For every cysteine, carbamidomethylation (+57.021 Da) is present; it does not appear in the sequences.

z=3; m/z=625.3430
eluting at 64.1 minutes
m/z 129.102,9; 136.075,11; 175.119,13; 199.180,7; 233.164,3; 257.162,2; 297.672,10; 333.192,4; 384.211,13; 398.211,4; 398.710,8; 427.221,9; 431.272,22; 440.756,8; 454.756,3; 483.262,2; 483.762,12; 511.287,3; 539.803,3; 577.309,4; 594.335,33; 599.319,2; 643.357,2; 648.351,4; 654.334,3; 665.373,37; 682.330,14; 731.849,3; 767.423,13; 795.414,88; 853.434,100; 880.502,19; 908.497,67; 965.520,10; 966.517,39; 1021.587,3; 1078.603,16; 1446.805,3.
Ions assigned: y1 175.119; y4 431.272; y5 594.335; y5(2+) 297.672; y6 665.373; y6(2+) 333.192; y7(2+) 398.710; y8 853.434; y8(2+) 427.221; y9 966.517; y9(2+) 483.762; b6 682.330; b7 795.414; b7(2+) 398.211; b8 908.497; b8(2+) 454.756; b9 1021.587; b10 1078.603; b10(2+) 539.803; y5-17 577.309; y6-17 648.351; a6 654.334; a7 767.423; a8 880.502; int. GAK 257.162; Y immonium 136.075
Rank 1: FGRYSALIIGMAYGAKR - 99%
Chemical formula: C86H136N24O21S | Theoretical neutral mass: 1873.0033 Da | Intensity explained: 89% | Species: Mus musculus | Observed mass: 1873.007 Da | Order taken from the database: F1-A6, G14-K16

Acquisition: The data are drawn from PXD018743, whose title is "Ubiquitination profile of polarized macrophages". This sample is of Mus musculus origin. Sample conditions: material: macrophages; treatment: vehicle (PBS); extract: K-ε-GG ubiquitin remnant peptide enrichment. Proteins were digested with trypsin. MS2 spectra: HCD, acquired on Q Exactive.